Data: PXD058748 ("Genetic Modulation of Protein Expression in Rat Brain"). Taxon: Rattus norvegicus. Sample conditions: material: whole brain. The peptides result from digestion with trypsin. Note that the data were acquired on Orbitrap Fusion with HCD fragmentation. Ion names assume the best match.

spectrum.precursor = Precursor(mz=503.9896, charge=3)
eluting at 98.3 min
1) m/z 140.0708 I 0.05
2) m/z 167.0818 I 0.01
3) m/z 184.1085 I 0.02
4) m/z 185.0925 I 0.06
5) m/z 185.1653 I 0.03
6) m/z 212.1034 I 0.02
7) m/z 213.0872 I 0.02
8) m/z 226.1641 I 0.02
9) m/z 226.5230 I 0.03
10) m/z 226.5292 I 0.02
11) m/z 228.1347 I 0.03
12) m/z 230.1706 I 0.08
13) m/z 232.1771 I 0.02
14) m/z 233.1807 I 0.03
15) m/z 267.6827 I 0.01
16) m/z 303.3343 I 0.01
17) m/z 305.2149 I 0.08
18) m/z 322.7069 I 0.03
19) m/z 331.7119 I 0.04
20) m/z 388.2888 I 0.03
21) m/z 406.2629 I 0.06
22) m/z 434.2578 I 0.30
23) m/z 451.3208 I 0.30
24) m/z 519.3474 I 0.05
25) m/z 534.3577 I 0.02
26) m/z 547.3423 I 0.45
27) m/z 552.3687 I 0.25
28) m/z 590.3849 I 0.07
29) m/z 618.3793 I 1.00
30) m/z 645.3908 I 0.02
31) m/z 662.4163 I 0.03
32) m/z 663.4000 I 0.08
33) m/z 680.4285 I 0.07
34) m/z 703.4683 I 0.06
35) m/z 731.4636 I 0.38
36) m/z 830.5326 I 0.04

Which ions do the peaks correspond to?
451.32 is y1; 226.16 is y1^2; 552.37 is y2; 680.43 is y3; 434.26 is b1; 547.34 is b2; 618.38 is b3; 731.46 is b4; 830.53 is b5; 534.36 is y2-H2O; 267.68 is y2-H2O^2; 662.42 is y3-H2O; 663.40 is y3-NH3; 331.71 is y3-H2O^2; 406.26 is a1; 519.35 is a2; 590.38 is a3; 703.47 is a4; 228.13 is int. VQ; 305.21 is cleaved tag

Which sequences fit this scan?
[TMTpro]-ELALVQTK[TMTpro] - confident, 99%

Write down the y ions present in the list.
y1, y2 and y3.

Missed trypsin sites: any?
It has none.

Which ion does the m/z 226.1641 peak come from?
You are looking at y1^2 at m/z 226.1641, which corresponds to the last residue (K), charge 2+.